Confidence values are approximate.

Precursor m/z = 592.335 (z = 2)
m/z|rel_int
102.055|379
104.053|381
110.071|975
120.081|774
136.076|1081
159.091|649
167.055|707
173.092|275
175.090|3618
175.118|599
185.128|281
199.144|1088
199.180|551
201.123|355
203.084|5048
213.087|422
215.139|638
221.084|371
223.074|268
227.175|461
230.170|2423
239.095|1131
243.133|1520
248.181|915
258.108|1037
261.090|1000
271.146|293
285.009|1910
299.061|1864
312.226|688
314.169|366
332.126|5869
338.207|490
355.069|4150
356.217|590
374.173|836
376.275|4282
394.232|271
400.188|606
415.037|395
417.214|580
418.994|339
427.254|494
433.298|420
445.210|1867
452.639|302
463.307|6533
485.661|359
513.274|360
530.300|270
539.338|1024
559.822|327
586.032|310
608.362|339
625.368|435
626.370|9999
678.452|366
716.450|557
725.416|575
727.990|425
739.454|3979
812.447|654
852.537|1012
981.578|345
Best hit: AMELLYSK(+229.16)
Conf.: confident
Modifications: a TMT 6/10/11-plex tag on K8 | Monoisotopic mass: 1182.6521 Da | Intensity explained: 66% | Cleavages seen: 6 of 7 | Species: Oceanidesulfovibrio marinus | Neutral mass: 1182.655 Da | Order not fixed by the main ion series: A1-M2
Fragment assignments: y1 = 376.275, y2 = 463.307, y3 = 626.370, y4 = 739.454, y5 = 852.537, y6 = 981.578, b2 = 203.084, b3 = 332.126, b4 = 445.210, y3-H2O = 608.362, a2 = 175.090, a4 = 417.214, int. LL-CO = 199.180, int. EL-CO = 215.139, int. LL = 227.175, int. EL = 243.133, int. ME = 261.090, int. ELL-H2O = 338.207, int. ELL = 356.217, int. MEL = 374.173, imm E = 102.055, imm M = 104.053, imm Y = 136.076, tag ion = 230.170

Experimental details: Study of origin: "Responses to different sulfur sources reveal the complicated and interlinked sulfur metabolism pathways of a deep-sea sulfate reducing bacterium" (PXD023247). Origin (species): Oceanidesulfovibrio marinus. Experimental condition: run type: fraction series; strain: CS1; material: cells. Enzymatic digestion was performed using trypsin. Tandem mass spectra were obtained on Q Exactive Plus by means of HCD fragmentation.